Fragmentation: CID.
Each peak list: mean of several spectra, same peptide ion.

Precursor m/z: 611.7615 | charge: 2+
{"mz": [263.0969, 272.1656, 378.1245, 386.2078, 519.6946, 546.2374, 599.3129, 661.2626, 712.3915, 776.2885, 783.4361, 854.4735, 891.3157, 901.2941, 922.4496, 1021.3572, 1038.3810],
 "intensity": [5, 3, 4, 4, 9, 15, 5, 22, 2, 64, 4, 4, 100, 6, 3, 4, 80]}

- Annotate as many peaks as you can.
  272.1656  y2+ +PR
386.2078  y3+ +N
546.2374  y4+ +C(+57.02)
661.2626  y5+ +D
776.2885  y6+ +D
891.3157  y7+ +D
1038.3810  y8+ +F
519.6946  y8++
1021.3572  y8-NH3+
263.0969  int. FD
378.1245  int. FDD

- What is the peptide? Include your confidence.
  ALFDDDC(+57.02)NPR
Confidence: 99%
Alternative assignments: -

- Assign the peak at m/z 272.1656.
  Assignment for m/z 272.1656: y2+, i.e. the last 2 residues (PR), charge 1+.

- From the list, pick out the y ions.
  y2, y3, y4, y5, y6, y7 and y8.